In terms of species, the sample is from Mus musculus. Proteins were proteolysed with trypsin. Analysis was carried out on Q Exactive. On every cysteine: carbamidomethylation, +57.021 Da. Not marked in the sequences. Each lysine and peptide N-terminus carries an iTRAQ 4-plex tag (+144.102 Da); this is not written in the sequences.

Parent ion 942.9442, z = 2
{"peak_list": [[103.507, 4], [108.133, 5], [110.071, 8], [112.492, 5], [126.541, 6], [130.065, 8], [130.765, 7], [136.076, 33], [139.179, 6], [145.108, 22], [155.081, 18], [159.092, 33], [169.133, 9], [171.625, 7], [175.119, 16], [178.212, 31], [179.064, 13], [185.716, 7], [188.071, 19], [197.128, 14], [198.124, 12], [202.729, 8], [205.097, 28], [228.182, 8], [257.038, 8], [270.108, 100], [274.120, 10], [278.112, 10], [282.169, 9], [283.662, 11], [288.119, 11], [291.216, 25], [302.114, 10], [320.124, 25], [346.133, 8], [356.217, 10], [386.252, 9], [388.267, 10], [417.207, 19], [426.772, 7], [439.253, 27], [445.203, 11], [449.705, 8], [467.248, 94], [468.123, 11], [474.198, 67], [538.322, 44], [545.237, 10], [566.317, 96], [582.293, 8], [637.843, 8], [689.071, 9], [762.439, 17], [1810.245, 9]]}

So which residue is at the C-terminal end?
The residue is tryptophan (W).

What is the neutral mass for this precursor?
Take the m/z, subtract 1.00728, multiply what remains by 2, and you get 1883.874 Da.

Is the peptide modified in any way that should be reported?
None to report.

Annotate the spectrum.
mz,ion
205.10,y1 +W
320.12,y2 +D
474.20,y4 +PG
545.24,y5 +A
282.17,b1 +H
467.25,b3 +GQ
566.32,b4 +V
762.44,b6 +PV
302.11,y2-H2O
439.25,a3
538.32,a4
155.08,PG internal
169.13,VP-CO internal
197.13,VP internal
270.11,PGD internal
278.11,YN internal
110.07,H immonium
136.08,Y immonium
159.09,W immonium
145.11,cleaved tag

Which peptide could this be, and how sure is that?
HGQVPVYNWDAPGDW
Probability correct: 99%
Alternatives: none

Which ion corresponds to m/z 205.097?
It is y1 at m/z 205.097: the last residue (W), charge 1+.

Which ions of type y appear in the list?
y1, y2, y4 and y5.

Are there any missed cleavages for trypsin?
Missed sites: 0.

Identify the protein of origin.
PTTG1IP family member 2 (Pttg1ip2, D3YUK8), residues 136 to 150.